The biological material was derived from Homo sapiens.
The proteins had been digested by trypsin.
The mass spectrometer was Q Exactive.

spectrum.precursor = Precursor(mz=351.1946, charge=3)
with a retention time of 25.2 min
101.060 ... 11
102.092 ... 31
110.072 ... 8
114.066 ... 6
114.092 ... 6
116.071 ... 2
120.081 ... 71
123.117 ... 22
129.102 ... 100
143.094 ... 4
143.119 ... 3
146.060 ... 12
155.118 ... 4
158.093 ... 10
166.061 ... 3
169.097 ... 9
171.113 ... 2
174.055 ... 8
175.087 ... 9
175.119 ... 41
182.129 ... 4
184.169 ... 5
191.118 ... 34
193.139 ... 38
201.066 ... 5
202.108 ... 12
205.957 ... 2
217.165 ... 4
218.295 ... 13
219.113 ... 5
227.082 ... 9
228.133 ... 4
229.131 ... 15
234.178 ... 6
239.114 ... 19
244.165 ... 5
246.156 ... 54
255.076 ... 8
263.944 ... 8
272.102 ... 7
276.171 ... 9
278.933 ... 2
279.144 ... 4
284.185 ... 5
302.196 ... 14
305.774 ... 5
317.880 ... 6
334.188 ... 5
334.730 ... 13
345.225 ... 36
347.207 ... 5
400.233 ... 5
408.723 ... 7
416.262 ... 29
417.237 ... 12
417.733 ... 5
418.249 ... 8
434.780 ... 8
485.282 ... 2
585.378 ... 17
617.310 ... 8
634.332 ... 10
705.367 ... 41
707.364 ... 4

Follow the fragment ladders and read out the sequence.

Given a precursor m/z of 351.1946 and a charge of 3+, the neutral mass equals 1050.562 Da.

The y ions, taken from the C-terminus, build up from water plus a proton (19.018):
y1 175.119: +156.101 = R
y2 246.156: +71.037 = A
y3 345.225: +99.069 = V
y4 416.262: +71.037 = A
y 634.332: +218.070 = possibly A + M(+15.99), or M + S (order not shown)
y 705.367: +71.035 = A
Interval from the last y ion to the full peptide (MH+): 346.20 = an unresolved gap

In the b series, reading runs from the N-terminus and begins at a proton (1.007):
b2 219.113: +218.106 = possibly A + F (order not shown)
b3 347.207: +128.094 = K
b4 418.249: +71.042 = A

So far the sequence reads [gap 218.106]KA[gap 218.070]AVAR, with masses in place of the unread parts.

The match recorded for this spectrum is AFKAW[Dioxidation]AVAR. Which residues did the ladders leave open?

218.106 = AF (calculated 218.106)
218.070 = W[Dioxidation] (calculated 218.069)
Whole peptide: calculated 1050.561 Da, measured 1050.562.

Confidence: 0.90
Peak labels:
120.081	Imm-F
246.156	y2
175.119	y1
705.367	y6
345.225	y3
191.118	a2
416.262	y4
229.131	y2-NH3
417.237	y7(2+)
634.332	y5
158.093	y1-NH3
276.171	int(FK)
418.249	b4
617.310	y5-NH3
408.723	y7-NH3(2+)
400.233	b4-H2O
347.207	b3
219.113	b2
143.119	int(AV-CO)
171.113	int(AV)